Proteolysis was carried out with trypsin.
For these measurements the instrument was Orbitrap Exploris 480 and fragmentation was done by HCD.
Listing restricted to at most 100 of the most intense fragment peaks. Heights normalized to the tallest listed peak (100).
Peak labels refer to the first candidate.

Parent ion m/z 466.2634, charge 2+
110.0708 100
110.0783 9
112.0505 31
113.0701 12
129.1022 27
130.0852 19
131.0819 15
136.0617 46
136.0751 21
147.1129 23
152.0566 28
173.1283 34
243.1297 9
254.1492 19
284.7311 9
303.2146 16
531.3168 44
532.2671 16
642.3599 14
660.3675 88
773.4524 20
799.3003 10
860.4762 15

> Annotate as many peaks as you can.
{"y1": 147.1129, "y2": 303.2146, "y5": 660.3675, "y6": 773.4524, "y7": 860.4762, "y1-18": 129.1022, "y1-17": 130.0852, "y5-18": 642.3599, "b3-18": 254.1492, "a2": 131.0819}

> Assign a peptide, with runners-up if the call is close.
ASIELDRK
Estimated confidence: 99%

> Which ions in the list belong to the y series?
y1, y2, y5, y6 and y7.

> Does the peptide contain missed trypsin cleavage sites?
n = 1; after R7.